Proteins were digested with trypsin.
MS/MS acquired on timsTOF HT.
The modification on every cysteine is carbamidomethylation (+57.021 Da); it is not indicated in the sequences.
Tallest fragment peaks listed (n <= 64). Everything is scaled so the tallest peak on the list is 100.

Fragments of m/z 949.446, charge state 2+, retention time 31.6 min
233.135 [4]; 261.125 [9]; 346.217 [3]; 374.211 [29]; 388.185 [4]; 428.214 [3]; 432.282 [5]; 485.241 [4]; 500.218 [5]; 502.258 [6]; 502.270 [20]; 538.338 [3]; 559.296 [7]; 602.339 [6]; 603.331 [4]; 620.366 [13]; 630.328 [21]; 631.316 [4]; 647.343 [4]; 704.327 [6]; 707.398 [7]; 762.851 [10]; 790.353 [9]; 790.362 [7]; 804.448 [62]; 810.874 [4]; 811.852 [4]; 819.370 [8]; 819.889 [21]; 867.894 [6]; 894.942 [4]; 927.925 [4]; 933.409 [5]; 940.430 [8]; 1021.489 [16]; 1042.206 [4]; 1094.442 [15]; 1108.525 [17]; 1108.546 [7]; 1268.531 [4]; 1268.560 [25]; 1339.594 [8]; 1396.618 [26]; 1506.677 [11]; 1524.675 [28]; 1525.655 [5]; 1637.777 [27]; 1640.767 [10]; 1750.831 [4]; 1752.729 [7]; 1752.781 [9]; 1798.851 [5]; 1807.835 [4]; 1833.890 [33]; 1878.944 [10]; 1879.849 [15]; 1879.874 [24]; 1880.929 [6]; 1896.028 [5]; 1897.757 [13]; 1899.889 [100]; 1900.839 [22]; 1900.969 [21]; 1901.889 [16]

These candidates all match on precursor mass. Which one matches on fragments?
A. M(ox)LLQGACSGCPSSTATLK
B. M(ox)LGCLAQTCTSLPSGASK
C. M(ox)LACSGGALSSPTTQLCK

Selected: A, M(ox)LLQGACSGCPSSTATLK.

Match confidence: almost certain, 99%
Explained peaks: y4 432.282, y6 +ST 620.366, y7 +S 707.398, y8 +P 804.448, y10 +GC 1021.489, y11 +S 1108.525, y12 +C 1268.560, y13 +A 1339.594, y14 +G 1396.618, y15 +Q 1524.675, y15 2+ 762.851, y16 +L 1637.777, y16 2+ 819.370, y17 +L 1750.831, b2 +M(ox)L 261.125, b3 +L 374.211, b4 +Q 502.270, b5 +G 559.296, b6 +A 630.328, b7 +C 790.362, b10 +SGC 1094.442, y6-NH3 603.331, y15-H2O 1506.677, y16-NH3 2+ 810.874, b4-NH3 485.241, a2 233.135, a3 346.217, prec-H2O 2+ 940.430